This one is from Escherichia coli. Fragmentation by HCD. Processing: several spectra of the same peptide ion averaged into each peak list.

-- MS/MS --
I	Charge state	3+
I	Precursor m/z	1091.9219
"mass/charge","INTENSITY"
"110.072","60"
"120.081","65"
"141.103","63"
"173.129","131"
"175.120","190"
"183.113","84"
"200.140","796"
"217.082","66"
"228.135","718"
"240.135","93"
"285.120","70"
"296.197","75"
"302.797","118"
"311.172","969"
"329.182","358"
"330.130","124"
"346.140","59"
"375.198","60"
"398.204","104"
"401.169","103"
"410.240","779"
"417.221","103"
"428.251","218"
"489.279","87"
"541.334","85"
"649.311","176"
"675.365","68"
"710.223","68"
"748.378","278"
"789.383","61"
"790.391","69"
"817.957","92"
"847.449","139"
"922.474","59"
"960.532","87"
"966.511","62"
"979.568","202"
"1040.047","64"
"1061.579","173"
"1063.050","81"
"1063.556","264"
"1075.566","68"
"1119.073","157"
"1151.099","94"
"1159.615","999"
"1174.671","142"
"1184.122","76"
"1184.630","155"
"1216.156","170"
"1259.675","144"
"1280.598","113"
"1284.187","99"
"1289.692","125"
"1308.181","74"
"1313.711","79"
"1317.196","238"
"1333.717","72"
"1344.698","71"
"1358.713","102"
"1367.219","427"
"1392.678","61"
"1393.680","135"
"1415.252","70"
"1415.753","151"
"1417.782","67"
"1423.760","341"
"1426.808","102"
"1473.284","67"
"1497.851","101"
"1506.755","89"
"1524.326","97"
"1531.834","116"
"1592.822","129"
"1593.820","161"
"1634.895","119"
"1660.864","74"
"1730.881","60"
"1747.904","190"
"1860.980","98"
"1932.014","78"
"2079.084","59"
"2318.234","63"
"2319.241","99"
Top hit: NITVITNSLPAAFALSENKDITLVVC(cam)GGTVR
Confidence: confident
Mods: carbamidomethylation on C26; Elemental formula: C143H241N39O46S; Calculated mass: 3272.7439 Da; Share of listed intensity explained: 69%; Cleavages seen: 24 of 30
Interpreted peaks:
120.08: immonium F
175.12: y1
200.14: a2
217.08: int SE
228.14: b2
240.14: int PAA
311.17: b3-H2O
329.18: b3
410.24: b4-H2O
428.25: b4
489.28: y5
541.33: b5
649.31: y6
748.38: y7
847.45: y8
960.53: y9
966.51: y18(2+)
1040.05: y19(2+)
1061.58: y10
1075.57: y20(2+)
1151.10: y22-NH3(2+)
1159.62: y22(2+)
1174.67: y11
1216.16: y23(2+)
1259.68: y24(2+)
1289.69: y12
1308.18: y25-NH3(2+)
1358.71: y26-NH3(2+)
1367.22: y26(2+)
1415.25: y27-NH3(2+)
1415.75: y27-NH3(2+)+i
1417.78: y13
1423.76: y27(2+)
1473.28: y28(2+)
1531.83: y14
1660.86: y15
1730.88: y16-NH3
1747.90: y16
1860.98: y17
1932.01: y18
2079.08: y19
2318.23: y22
2319.24: y22+i